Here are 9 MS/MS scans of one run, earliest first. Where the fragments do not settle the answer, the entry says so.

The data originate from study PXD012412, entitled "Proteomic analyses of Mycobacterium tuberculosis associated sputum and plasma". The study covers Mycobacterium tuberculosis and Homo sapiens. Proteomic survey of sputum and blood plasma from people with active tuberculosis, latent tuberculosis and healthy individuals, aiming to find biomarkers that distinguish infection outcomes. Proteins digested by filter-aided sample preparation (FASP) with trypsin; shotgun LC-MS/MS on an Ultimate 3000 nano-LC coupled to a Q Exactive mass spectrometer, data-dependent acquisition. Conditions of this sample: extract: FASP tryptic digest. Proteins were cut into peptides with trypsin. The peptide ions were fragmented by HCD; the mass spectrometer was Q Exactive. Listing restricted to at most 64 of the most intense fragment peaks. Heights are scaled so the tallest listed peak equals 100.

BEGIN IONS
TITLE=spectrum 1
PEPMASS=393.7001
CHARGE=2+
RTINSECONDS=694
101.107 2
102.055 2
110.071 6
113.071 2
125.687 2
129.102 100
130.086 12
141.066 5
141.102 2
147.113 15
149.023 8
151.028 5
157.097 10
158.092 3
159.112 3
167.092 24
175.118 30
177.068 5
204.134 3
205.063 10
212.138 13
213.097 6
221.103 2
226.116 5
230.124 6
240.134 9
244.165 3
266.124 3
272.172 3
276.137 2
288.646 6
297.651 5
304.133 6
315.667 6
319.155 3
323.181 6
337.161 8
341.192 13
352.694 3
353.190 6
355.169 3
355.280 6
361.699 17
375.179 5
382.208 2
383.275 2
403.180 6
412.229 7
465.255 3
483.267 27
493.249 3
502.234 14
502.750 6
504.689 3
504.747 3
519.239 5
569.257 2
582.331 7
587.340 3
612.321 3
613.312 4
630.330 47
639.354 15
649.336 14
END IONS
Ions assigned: 147.113 y1+; 341.192 y2+; 412.229 y3+; 483.267 y4+; 582.331 y5+; 639.354 y6+; 205.063 b2+; 304.133 b3+; 129.102 y1-H2O+; 130.086 y1-NH3+; 323.181 y2-H2O+; 465.255 y4-H2O+; 141.066 b2-CH4SO+; 240.134 b3-CH4SO+; 382.208 b5-CH4SO+; 177.068 a2+; 276.137 a3+; 361.699 prec-CH4SO++; 337.161 int AAH(cam); 101.107 imm(K); 110.071 imm(H)
Top hit: M(ox)GVAAH(cam)K
Probability: 75%
Lower-ranked matches: none of these (25%)

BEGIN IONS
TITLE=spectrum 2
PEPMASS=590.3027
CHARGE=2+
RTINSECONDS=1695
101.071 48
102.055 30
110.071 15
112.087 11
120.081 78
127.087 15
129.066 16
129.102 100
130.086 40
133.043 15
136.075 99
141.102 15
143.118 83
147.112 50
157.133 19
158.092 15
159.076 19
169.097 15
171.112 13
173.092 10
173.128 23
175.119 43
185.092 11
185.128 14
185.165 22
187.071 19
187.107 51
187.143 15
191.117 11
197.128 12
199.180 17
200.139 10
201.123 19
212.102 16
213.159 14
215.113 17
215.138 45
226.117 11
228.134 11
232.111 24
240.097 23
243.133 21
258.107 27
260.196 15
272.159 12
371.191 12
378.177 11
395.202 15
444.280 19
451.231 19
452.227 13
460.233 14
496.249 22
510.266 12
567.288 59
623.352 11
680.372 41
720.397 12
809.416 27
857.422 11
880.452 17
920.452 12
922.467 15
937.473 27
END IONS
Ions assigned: nothing assigned
Top hit: unknown

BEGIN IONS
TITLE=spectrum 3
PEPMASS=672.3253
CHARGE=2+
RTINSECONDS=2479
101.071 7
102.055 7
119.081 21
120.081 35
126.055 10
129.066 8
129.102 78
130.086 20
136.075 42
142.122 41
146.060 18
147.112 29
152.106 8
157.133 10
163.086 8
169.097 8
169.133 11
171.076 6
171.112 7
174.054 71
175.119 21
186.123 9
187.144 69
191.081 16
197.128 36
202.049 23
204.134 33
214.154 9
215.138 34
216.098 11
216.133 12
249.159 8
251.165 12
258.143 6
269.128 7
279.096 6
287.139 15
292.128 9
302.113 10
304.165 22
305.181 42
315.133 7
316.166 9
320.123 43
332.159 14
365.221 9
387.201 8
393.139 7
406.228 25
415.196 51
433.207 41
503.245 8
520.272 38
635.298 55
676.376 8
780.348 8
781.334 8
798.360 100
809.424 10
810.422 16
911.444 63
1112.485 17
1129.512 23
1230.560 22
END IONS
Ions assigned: 147.112 y1+; 204.134 y2+; 305.181 y3+; 406.228 y4+; 520.272 y5+; 635.298 y6+; 798.360 y7+; 911.444 y8+; 1129.512 y9+; 1230.560 y10+; 215.138 b2+; 433.207 b3+; 129.102 y1-H2O+; 130.086 y1-NH3+; 186.123 y2-H2O+; 503.245 y5-NH3+; 780.348 y7-H2O+; 781.334 y7-NH3+; 1112.485 y9-NH3+; 197.128 b2-H2O+; 415.196 b3-H2O+; 187.144 a2+; 216.098 int NT; 279.096 int YD; 292.128 int TW(diox)-CO; 302.113 int TW(diox)-H2O; 304.165 int W(diox)L-CO; 320.123 int TW(diox); 332.159 int W(diox)L; 393.139 int YDN; 136.075 imm(Y)
Top hit: ITW(diox)LYDNTTGK
Probability: 90%

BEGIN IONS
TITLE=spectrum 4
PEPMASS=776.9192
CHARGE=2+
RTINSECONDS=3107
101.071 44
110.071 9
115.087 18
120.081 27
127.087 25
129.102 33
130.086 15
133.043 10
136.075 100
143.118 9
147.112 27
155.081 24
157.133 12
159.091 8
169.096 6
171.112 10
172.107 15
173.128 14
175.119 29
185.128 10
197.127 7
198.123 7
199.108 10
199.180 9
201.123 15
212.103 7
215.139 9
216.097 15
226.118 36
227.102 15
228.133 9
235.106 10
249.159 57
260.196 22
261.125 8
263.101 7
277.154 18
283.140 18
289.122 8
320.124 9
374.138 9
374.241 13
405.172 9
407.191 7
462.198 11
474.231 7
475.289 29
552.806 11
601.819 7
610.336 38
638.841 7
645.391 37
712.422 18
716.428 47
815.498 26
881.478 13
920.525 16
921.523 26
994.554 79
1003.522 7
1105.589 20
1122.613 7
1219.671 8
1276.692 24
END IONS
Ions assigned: nothing assigned
Top hit: unidentified

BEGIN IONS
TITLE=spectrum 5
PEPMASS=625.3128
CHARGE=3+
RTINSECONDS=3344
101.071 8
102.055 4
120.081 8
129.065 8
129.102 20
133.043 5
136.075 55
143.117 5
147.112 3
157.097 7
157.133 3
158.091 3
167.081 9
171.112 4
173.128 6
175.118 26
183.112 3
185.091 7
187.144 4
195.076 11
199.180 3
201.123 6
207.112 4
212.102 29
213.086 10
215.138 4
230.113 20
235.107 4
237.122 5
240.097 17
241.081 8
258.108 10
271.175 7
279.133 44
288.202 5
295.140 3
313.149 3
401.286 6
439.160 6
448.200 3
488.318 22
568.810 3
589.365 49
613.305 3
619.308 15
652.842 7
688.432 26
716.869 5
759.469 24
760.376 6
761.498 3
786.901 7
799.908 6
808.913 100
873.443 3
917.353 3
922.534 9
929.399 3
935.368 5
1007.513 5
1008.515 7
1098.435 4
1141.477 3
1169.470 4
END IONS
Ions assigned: nothing assigned
Top hit: no reliable match

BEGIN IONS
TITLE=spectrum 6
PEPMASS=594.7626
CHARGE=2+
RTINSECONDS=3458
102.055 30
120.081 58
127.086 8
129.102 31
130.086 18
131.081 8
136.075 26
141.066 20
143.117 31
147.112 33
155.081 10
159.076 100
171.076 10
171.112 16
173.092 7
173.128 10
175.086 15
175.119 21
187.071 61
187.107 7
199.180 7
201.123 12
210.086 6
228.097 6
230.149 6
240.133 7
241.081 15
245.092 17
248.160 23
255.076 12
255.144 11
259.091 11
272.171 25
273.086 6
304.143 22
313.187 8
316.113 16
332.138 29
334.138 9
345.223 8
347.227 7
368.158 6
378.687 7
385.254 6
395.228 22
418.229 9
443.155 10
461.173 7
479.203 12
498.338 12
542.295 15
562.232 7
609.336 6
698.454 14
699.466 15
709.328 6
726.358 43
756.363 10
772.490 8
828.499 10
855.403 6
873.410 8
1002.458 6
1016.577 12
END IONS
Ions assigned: 147.112 y1+; 248.160 y2+; 395.228 y3+; 542.295 y4+; 873.410 y6+; 1002.458 y7+; 187.071 b2+; 316.113 b3+; 129.102 y1-H2O+; 130.086 y1-NH3+; 230.149 y2-H2O+; 726.358 y5-H2O+; 855.403 y6-H2O+; 159.076 a2+; 102.055 imm(E); 120.081 imm(F)
Top hit: DAEEW(ox)FFTK
Probability: 75%
Lower-ranked matches: none of these (25%)

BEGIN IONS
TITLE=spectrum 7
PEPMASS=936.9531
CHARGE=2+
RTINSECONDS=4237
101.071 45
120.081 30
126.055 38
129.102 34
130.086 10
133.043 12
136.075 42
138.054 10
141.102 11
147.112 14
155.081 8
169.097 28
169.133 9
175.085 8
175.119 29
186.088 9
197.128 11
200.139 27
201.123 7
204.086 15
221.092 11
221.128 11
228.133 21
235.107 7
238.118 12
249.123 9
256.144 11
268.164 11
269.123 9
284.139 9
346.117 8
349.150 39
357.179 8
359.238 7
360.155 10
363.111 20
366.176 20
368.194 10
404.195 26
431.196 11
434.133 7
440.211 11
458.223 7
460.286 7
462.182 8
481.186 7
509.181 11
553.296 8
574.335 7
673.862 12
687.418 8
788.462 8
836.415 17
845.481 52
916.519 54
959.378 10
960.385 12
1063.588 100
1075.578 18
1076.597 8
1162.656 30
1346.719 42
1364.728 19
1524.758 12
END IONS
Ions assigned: 175.119 y1+; 359.238 y3+; 460.286 y4+; 574.335 y5+; 687.418 y6+; 788.462 y7+; 845.481 y8+; 916.519 y9+; 1063.588 y10+; 1162.656 y11+; 1364.728 y12+; 1524.758 y13+; 221.092 b2+; 349.150 b3+; 509.181 b4+; 1346.719 y12-H2O+; 673.862 y12-H2O++; 481.186 a4+; 186.088 int GQ; 200.139 int LN-CO; 228.133 int LN; 346.117 int GQC(cam); 363.111 int C(cam)W(ox); 462.182 int C(cam)W(ox)V; 101.071 imm(Q); 120.081 imm(F); 133.043 imm(C(cam)); 136.075 imm(Y)
Top hit: YGQC(cam)W(ox)VFAGTLNTALR
Probability: 90%

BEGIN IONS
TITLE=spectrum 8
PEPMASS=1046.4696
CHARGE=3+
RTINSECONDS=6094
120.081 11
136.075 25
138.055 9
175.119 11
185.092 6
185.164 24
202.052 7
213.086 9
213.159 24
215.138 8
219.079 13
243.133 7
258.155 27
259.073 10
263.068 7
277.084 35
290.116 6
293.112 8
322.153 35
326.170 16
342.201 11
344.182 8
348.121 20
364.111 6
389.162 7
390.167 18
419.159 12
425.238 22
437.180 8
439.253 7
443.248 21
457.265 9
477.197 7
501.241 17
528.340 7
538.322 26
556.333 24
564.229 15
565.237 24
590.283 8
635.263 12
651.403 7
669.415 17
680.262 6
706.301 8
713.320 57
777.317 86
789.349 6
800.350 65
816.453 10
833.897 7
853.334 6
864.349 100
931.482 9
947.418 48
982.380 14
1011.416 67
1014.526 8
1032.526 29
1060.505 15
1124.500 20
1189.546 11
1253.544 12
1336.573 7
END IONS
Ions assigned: 175.119 y1+; 213.159 b2+; 342.201 b3+; 443.248 b4+; 556.333 b5+; 669.415 b6+; 816.453 b7+; 931.482 b8+; 1032.526 b9+; 425.238 b4-H2O+; 538.322 b5-H2O+; 651.403 b6-H2O+; 185.164 a2+; 528.340 a5+; 326.170 int IET-H2O; 344.182 int IET; 457.265 int IETL; 477.197 int LM(ox)DT; 564.229 int PSSYE; 635.263 int PSSYEA; 120.081 imm(F); 136.075 imm(Y)
Top hit: VIETLLM(ox)DTPSSYEAAM(diox)ELFSPDQDMR
Probability: 30%
Lower-ranked matches: VIETLLM(ox)DTPSSYEAAMELFSPDQDM(diox)R (5%); none of these (65%)
The peaks do not settle the modification site.

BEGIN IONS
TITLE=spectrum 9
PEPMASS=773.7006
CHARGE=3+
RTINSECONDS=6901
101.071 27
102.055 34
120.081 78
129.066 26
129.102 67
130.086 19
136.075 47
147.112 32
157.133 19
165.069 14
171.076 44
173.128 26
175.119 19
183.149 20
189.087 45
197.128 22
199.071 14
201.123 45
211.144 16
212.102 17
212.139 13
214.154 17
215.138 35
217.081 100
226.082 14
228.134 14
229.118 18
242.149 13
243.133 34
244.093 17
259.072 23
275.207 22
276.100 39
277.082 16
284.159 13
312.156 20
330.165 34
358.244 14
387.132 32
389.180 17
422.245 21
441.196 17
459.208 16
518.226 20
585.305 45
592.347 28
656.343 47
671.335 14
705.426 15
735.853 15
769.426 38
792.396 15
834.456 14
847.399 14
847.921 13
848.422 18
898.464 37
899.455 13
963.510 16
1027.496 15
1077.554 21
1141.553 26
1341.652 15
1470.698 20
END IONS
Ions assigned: 147.112 y1+; 1141.553 y9+; 671.335 y11++; 1470.698 y12+; 735.853 y12++; 244.093 b2+; 1341.652 b11+; 129.102 y1-H2O+; 130.086 y1-NH3+; 201.123 y2-NH3+; 330.165 y3-NH3+; 459.208 y4-NH3+; 226.082 b2-H2O+; 101.071 a1+; 102.055 imm(E); 136.075 imm(Y)
Top hit: QN(deam)KINYSESLYRQAM(ox)EEAK
Probability: 30%
Lower-ranked matches: QNKIN(deam)YSESLYRQAM(ox)EEAK (10%); none of these (60%)